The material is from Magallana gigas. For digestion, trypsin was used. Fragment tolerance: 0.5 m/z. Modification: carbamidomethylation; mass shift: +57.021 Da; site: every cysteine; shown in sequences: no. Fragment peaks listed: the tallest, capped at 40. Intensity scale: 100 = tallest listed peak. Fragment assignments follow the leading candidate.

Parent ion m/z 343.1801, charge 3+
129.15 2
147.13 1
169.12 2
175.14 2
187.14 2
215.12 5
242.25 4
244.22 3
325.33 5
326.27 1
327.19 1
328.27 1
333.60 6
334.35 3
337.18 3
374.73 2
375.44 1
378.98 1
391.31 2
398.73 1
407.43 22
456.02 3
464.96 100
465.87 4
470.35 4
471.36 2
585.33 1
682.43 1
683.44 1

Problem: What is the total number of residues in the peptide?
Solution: It contains 8 residues.

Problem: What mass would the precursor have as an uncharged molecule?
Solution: The expression (m/z − 1.00728) × 3 evaluates to 1026.518 Da.

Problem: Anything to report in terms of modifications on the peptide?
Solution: No, none.

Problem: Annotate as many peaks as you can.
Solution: y7^2 464.96, y6^2 407.43, b2 215.12, parent-H2O^3 337.18, y2 244.22, y5 682.43

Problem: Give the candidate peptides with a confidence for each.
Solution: VDMYKFPK
Match probability: 0.99
Other possibilities: none found

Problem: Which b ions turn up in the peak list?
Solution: b2.

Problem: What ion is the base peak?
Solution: You are looking at y7^2 at m/z 464.96, which corresponds to the last 7 residues (DMYKFPK), charge 2+.

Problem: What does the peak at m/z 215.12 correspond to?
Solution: m/z 215.12, ion b2, the first 2 residues (VD), charge 1+.

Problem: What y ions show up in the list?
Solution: y2, y5, y6 and y7.